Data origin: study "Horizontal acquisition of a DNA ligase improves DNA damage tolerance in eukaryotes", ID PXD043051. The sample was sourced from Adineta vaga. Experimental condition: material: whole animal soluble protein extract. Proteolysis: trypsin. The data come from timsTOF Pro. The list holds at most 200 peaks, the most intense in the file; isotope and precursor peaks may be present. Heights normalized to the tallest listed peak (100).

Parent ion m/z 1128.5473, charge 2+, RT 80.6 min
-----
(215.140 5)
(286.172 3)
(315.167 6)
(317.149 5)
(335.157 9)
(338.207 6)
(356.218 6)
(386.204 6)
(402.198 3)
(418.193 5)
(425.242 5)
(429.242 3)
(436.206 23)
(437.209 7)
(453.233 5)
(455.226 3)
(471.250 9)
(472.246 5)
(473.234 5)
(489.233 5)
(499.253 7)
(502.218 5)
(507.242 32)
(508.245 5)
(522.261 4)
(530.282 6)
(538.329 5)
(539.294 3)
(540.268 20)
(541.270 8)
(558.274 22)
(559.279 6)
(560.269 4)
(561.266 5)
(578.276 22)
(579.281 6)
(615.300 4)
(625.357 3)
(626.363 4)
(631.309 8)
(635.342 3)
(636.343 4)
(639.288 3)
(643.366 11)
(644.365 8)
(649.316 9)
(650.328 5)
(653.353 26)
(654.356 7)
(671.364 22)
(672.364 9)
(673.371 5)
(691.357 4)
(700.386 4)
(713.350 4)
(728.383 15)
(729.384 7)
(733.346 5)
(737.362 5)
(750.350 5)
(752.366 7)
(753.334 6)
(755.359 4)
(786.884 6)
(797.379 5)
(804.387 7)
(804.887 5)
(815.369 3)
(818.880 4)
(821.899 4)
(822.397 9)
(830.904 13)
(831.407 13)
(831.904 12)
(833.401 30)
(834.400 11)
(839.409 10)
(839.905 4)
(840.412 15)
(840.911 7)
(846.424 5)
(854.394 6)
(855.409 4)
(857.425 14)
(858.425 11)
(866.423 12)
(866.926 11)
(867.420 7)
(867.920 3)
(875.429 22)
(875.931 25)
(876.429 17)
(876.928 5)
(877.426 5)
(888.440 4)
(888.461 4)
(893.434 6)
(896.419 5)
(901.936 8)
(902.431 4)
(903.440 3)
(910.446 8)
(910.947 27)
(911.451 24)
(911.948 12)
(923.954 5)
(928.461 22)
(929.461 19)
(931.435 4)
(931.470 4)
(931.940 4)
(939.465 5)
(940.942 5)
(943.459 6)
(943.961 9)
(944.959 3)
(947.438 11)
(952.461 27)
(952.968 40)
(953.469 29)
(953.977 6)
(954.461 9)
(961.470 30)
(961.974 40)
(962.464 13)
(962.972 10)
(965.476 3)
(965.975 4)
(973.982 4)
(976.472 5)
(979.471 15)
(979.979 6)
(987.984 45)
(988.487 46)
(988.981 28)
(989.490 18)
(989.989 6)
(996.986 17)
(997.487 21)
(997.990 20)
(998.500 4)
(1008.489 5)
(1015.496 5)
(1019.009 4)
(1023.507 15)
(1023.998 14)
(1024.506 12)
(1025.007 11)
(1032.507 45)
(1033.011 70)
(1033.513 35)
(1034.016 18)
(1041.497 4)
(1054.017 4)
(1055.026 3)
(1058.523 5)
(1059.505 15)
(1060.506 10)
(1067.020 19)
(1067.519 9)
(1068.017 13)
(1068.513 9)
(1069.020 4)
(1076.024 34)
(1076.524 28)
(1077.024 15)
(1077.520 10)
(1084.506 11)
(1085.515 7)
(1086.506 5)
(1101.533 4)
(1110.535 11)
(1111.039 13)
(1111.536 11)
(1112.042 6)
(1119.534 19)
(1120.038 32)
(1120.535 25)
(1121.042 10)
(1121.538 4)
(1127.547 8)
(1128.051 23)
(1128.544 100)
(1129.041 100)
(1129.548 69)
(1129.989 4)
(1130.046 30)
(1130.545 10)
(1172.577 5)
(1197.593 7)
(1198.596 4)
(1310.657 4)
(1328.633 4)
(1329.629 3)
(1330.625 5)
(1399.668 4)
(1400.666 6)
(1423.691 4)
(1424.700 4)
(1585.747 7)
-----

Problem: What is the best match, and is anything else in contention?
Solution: ELLDSLGEAMIHNPSAAATAASS
Assignment confidence: confident

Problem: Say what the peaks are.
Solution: 215.140 -> a_2 | 315.167 -> int AAAT | 317.149 -> y_4-H2O | 335.157 -> y_4 | 338.207 -> b_3-H2O | 356.218 -> b_3 | 418.193 -> y_5-H2O | 436.206 -> y_5 | 437.209 -> y_5 13C | 453.233 -> b_4-H2O | 471.250 -> b_4 | 489.233 -> y_6-H2O | 499.253 -> int PSAAAT | 507.242 -> y_6 | 508.245 -> y_6 13C | 530.282 -> a_5 | 540.268 -> b_5-H2O | 541.270 -> b_5-H2O 13C | 558.274 -> b_5 | 559.279 -> b_5 13C | 560.269 -> y_7-H2O | 578.276 -> y_7 | 579.281 -> y_7 13C | 631.309 -> y_8-H2O | 643.366 -> a_6 | 644.365 -> a_6 13C | 649.316 -> y_8 | 653.353 -> b_6-H2O | 654.356 -> b_6-H2O 13C | 671.364 -> b_6 | 672.364 -> b_6 13C | 673.371 -> b_6 13C2 | 700.386 -> a_7 | 728.383 -> b_7 | 729.384 -> b_7 13C | 752.366 -> b_14-NH3++ | 804.387 -> b_15++ | 804.887 -> b_15++ 13C | 830.904 -> b_16-H2O++ | 831.407 -> b_16-H2O++ 13C | 831.904 -> b_16-H2O++ 13C2 | 833.401 -> y_10 | 834.400 -> y_10 13C | 839.409 -> b_8-H2O | 857.425 -> b_8 | 858.425 -> b_8 13C | 866.423 -> b_17-H2O++ | 866.926 -> b_17-H2O++ 13C | 867.420 -> b_17-H2O++ 13C2 | 867.920 -> b_17-H2O++ 13C3 | 875.429 -> b_17++ | 875.931 -> b_17++ 13C | 876.429 -> b_17++ 13C2 | 876.928 -> b_17++ 13C3 | 893.434 -> y_19++ | 901.936 -> b_18-H2O++ | 902.431 -> b_18-H2O++ 13C | 910.446 -> b_9-H2O | 910.947 -> b_18++ | 911.451 -> b_18++ 13C | 911.948 -> b_18++ 13C2 | 928.461 -> b_9 | 929.461 -> b_9 13C | 947.438 -> y_11 | 952.461 -> b_19-H2O++ | 952.968 -> b_19-NH3++ | 953.469 -> b_19-NH3++ 13C | 953.977 -> b_19-NH3++ 13C2 | 961.470 -> b_19++ | 961.974 -> b_19++ 13C | 987.984 -> b_20-H2O++ | 988.487 -> b_20-H2O++ 13C | 988.981 -> b_20-H2O++ 13C2 | 989.490 -> b_20-H2O++ 13C3 | 996.986 -> b_20++ | 997.487 -> b_20++ 13C | 997.990 -> b_20++ 13C2 | 998.500 -> b_20++ 13C3 | 1023.507 -> b_21-H2O++ | 1032.507 -> b_21++ | 1033.011 -> b_21++ 13C | 1033.513 -> b_21++ 13C2 | 1034.016 -> b_21++ 13C3 | 1041.497 -> b_10-H2O | 1059.505 -> b_10 | 1060.506 -> b_10 13C | 1067.020 -> b_22-H2O++ | 1067.519 -> b_22-H2O++ 13C | 1068.017 -> b_22-H2O++ 13C2 | 1068.513 -> b_22-H2O++ 13C3 | 1076.024 -> b_22++ | 1076.524 -> b_22++ 13C | 1077.024 -> b_22++ 13C2 | 1077.520 -> b_22++ 13C3 | 1084.506 -> y_12 | 1085.515 -> y_12 13C | 1119.534 -> precursor-H2O++ | 1120.038 -> precursor-NH3++ | 1120.535 -> precursor-NH3++ 13C | 1121.042 -> precursor-NH3++ 13C2 | 1121.538 -> precursor-NH3++ 13C3 | 1128.544 -> precursor++ | 1129.041 -> precursor++ 13C | 1129.548 -> precursor++ 13C2 | 1130.046 -> precursor++ 13C3 | 1172.577 -> b_11 | 1197.593 -> y_13 | 1198.596 -> y_13 13C | 1328.633 -> y_14 | 1329.629 -> y_14 13C | 1330.625 -> y_14 13C2 | 1399.668 -> y_15 | 1423.691 -> b_13 | 1424.700 -> b_13 13C | 1585.747 -> y_17

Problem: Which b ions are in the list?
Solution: b3, b4, b5, b6, b7, b8, b9, b10, b11, b13, b15, b17, b18, b19, b20, b21 and b22.

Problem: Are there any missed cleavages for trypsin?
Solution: Zero.

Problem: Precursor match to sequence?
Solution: We calculate m/z 1128.5443, so the error is +2.7 ppm.